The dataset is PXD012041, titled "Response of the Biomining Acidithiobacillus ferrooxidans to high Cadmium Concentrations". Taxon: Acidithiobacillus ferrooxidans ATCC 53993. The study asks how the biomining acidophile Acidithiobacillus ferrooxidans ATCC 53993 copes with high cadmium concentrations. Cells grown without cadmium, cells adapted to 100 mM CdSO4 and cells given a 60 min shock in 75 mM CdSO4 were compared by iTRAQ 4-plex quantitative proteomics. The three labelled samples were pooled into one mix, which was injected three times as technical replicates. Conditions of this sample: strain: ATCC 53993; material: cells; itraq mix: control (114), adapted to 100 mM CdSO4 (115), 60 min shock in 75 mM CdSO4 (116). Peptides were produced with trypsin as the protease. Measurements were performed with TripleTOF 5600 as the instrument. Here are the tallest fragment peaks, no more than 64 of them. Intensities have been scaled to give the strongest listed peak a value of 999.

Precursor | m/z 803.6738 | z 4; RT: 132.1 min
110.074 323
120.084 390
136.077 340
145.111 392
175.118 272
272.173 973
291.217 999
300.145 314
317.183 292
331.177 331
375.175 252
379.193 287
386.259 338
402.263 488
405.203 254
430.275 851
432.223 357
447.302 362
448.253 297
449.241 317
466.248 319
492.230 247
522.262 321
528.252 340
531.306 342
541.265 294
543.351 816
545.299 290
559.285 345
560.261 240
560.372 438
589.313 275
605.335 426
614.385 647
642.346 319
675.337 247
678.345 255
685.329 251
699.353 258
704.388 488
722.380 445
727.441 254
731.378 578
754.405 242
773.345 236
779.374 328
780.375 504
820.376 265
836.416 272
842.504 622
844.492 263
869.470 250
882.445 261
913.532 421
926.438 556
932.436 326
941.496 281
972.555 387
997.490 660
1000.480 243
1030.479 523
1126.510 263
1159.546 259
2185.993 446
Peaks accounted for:
175.118: y(1) +R
1159.546: y(10)
430.275: b(3) +(+144.10)-ATL
543.351: b(4) +I
842.504: b(7) +ALD
913.532: b(8) +A
685.329: y(12)-NH3++
110.074: H immonium
136.077: Y immonium
Match: (+144.10)-ATLIALDALTYAGNRHNLEGLEQHSGFR
Chance of being right: 60%
Another precursor seems to contribute: (+144.10)-ADIDYGFAEANTTYGIIGVK(+144.10), charge 3, m/z 802.76; its peaks: y(3) 447.302, b(4) 559.285, b(7) 926.438, b(9) 1126.510